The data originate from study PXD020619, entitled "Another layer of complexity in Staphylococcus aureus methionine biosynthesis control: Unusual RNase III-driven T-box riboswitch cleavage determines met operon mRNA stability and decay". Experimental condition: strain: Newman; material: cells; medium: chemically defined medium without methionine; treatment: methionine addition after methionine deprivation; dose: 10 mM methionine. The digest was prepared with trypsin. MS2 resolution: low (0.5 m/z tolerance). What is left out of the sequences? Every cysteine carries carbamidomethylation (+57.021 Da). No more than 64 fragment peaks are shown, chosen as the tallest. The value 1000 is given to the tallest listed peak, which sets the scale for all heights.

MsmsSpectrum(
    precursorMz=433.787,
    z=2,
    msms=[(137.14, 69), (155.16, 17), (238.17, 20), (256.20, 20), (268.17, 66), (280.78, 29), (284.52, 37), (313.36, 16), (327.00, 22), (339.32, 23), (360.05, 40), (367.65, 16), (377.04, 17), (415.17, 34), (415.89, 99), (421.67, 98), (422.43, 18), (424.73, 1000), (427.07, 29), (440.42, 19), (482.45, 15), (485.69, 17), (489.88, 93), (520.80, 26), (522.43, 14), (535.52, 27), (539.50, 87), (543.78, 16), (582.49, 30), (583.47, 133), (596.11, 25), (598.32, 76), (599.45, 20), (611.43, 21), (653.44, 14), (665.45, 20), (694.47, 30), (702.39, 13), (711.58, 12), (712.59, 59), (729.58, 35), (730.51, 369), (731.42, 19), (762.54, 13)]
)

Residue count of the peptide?
It contains 7 residues.

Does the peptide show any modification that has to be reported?
Yes. To report: a heavy SILAC label on K1 and a heavy SILAC label on K7.

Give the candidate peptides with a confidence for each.
K(+8)FTLLTK(+8), 99%

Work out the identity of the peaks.
424.73 is prec-H2O^2, 730.51 is y6, 583.47 is y5, 137.14 is y1-H2O, 694.47 is b6-H2O, 611.43 is b5, 238.17 is y2-H2O, 731.42 is y6 M+1, 155.16 is y1

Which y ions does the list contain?
y1, y5 and y6.

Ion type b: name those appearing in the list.
b5.

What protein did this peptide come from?
Lysine--tRNA ligase (lysS, Q53638), residues 134 to 140; it is shared, with other genes numbering 2.